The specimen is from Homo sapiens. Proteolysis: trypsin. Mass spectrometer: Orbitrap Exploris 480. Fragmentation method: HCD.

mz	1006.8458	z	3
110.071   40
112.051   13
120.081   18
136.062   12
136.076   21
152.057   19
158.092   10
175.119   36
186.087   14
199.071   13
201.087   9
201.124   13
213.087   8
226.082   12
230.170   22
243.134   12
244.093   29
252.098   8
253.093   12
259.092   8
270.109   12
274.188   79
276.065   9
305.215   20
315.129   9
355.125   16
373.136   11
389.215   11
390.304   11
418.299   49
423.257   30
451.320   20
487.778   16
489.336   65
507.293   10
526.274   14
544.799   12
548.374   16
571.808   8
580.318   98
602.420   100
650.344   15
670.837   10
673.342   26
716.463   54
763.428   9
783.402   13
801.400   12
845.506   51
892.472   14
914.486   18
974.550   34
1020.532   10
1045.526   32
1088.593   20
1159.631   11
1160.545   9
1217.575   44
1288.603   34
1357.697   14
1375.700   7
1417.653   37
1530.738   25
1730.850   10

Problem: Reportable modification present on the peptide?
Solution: Yes, the peptide carries a TMTpro tag on the N-terminus.

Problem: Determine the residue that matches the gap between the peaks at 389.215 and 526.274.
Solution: The peaks are 137.059 apart, matching histidine (H) with residue mass 137.059.

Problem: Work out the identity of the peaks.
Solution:
175.119: y1 +R
274.188: y2 +V
389.215: y3 +D
526.274: y4 +H
673.342: y5 +F
801.400: y6 +Q
914.486: y7 +L
1045.526: y8 +M
1160.545: y9 +D
1217.575: y10 +G
1288.603: y11 +A
1417.653: y12 +E
1530.738: y13 +L
1730.850: y15 +SL
418.299: b1 +[TMTpro]-I
489.336: b2 +A
602.420: b3 +I
716.463: b4 +N
845.506: b5 +E
974.550: b6 +E
1088.593: b7 +N
1159.631: b8 +A
1375.700: b10 +ES
158.092: y1-NH3
1357.697: b10-H2O
390.304: a1
186.087: NA internal
201.087: AE internal
201.124: SL internal
226.082: NE-H2O internal
243.134: LE internal
244.093: NE internal
253.093: HD internal
259.092: EE internal
315.129: ENA internal
355.125: NEE-H2O internal
373.136: NEE internal
110.071: Imm-H
120.081: Imm-F
305.215: whole tag

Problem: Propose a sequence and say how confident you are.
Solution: [TMTpro]-IAINEENAESLLEAGDMLQFHDVR (prob. 99%)

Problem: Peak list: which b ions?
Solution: b1, b2, b3, b4, b5, b6, b7, b8 and b10.

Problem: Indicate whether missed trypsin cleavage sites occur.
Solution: No site was missed.